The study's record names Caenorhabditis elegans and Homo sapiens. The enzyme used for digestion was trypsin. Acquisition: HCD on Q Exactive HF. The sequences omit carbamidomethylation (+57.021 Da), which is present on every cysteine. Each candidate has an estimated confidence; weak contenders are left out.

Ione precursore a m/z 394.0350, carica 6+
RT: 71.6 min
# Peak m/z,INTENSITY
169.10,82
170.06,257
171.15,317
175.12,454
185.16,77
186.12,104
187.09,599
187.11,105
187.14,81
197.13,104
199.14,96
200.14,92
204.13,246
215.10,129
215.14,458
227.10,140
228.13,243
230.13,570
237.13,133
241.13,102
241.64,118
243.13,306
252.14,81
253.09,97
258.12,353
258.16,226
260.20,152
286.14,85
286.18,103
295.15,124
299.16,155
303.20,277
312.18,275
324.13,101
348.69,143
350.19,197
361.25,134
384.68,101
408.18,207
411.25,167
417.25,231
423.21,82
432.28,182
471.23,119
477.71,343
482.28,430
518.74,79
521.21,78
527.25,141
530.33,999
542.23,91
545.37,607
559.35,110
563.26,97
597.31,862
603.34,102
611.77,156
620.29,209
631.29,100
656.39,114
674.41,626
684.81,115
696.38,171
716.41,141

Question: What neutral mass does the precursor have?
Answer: 2358.166 Da, where the mass equals 6 times (m/z − 1.00728).

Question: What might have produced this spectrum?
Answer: {"WVHDQHLHADEPVVVDAVHR": 0.99}

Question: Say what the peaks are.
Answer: [(175.12, "y1"), (312.18, "y2"), (411.25, "y3"), (482.28, "y4"), (241.64, "y4^2+"), (597.31, "y5"), (299.16, "y5^2+"), (696.38, "y6"), (348.69, "y6^2+"), (423.21, "b3"), (527.25, "b8^2+"), (620.29, "b10^2+"), (684.81, "b11^2+"), (295.15, "y2-17"), (518.74, "b8-17^2+"), (611.77, "b10-17^2+"), (258.16, "a2"), (286.14, "int VDA"), (324.13, "int HAD")]

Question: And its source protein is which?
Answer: NADH dehydrogenase [ubiquinone] 1 beta subcomplex subunit 6 (ndub-6, Q23597, Caenorhabditis elegans), residues 68 to 87.

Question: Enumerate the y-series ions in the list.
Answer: y1, y2, y3, y4, y5 and y6.

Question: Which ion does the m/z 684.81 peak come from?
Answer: m/z 684.81, ion b11^2+, the first 11 residues (WVHDQHLHADE), charge 2+.